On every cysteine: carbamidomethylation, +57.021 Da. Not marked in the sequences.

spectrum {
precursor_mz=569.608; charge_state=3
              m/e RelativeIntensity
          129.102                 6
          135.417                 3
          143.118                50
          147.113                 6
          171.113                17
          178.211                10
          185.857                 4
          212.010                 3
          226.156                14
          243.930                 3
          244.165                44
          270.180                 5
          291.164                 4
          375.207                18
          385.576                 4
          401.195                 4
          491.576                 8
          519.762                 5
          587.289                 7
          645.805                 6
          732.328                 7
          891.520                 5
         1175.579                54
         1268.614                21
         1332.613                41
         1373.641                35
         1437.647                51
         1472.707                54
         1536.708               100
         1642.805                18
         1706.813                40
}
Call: GLVM[Oxidation]DHGTRHPDMPK
Estimated confidence: confident
PTMs: oxidation on M4
Monoisotopic mass: 1705.8028 Da
Intensity explained: 90%
Residues whose order the peaks leave open: G1-L2, G7-H10, P11-D12
Matched peaks: y1 at 147.113 | y2 at 244.165 | y3 at 375.207 | y5 at 587.289 | y9++ at 519.762 | y10 at 1175.579 | y11++ at 645.805 | y12 at 1437.647 | y13 at 1536.708 | b2 at 171.113 | b3 at 270.180 | b12 at 1332.613 | b13++ at 732.328 | y1-H2O at 129.102 | y2-H2O at 226.156 | y12-CH4SO at 1373.641 | y13-CH4SO at 1472.707 | b12-CH4SO at 1268.614 | a2 at 143.118 | p at 1706.813

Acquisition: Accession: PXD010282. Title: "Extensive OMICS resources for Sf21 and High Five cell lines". Species listed for the study: Spodoptera frugiperda and Trichoplusia ni. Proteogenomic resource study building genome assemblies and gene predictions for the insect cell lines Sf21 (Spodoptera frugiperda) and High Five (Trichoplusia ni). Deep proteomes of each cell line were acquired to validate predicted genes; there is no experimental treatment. Protease used: trypsin. The peak lists were processed by MaxQuant, which moves fragments of known charge to their 1+ m/z.